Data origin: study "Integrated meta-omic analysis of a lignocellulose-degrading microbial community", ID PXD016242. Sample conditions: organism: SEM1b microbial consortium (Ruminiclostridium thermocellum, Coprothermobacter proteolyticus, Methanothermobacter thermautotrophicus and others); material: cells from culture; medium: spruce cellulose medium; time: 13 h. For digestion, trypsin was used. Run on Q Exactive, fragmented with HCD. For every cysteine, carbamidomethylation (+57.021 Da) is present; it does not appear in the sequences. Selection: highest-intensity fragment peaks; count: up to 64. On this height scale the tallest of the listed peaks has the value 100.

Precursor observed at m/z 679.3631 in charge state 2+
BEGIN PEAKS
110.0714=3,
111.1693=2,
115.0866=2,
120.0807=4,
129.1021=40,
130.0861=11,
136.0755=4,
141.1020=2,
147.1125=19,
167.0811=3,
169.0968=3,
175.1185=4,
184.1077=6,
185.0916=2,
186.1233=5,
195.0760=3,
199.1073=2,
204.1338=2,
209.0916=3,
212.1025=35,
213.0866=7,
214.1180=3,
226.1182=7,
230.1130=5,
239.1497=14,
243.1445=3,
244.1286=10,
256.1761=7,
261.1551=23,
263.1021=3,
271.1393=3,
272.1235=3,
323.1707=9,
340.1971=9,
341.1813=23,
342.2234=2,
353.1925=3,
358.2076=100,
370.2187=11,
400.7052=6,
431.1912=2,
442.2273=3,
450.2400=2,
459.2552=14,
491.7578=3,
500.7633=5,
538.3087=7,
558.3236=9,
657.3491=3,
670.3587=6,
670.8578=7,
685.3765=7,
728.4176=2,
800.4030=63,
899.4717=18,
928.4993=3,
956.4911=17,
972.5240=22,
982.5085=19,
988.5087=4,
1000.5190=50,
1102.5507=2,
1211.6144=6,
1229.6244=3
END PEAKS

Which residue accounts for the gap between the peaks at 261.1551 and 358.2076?
The spacing of 97.0525 matches proline (P), whose residue mass is 97.0528.

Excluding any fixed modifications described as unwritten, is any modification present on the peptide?
No modifications to list.

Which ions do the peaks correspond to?
147.11 (y1), 261.16 (y2), 358.21 (y3), 459.26 (y4), 558.32 (y5), 988.51 (y9), 1102.55 (y10), 256.18 (b2), 370.22 (b3), 538.31 (b5), 685.38 (b6), 800.40 (b7), 400.71 (b7 2+), 899.47 (b8), 450.24 (b8 2+), 1000.52 (b9), 500.76 (b9 2+), 1211.61 (b11), 129.10 (y1-H2O), 130.09 (y1-NH3), 243.14 (y2-H2O), 244.13 (y2-NH3), 340.20 (y3-H2O), 341.18 (y3-NH3), 442.23 (y4-NH3), 239.15 (b2-NH3), 353.19 (b3-NH3), 982.51 (b9-H2O), 491.76 (b9-H2O 2+), 342.22 (a3), 972.52 (a9), 670.36 (prec-H2O 2+), 141.10 (int. PA-CO), 169.10 (int. PA), 184.11 (int. NP-CO), 199.11 (int. TP), 212.10 (int. NP), 263.10 (int. FD), 431.19 (int. PAFD), 120.08 (F immonium), 670.86 (prec-H2O 2+ M+1)

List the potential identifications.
{"VRNPAFDVTPNK": "99%"}

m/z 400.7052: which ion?
m/z 400.7052 = b7 2+; the first 7 residues (VRNPAFD), charge 2+.

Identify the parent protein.
Methylthioribose-1-phosphate isomerase (mtnA, A3DD27, Acetivibrio thermocellus), residues 307 to 318.

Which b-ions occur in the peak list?
b2, b3, b5, b6, b7, b8, b9 and b11.

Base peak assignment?
The peak at m/z 358.2076 is y3: the last 3 residues (PNK), charge 1+.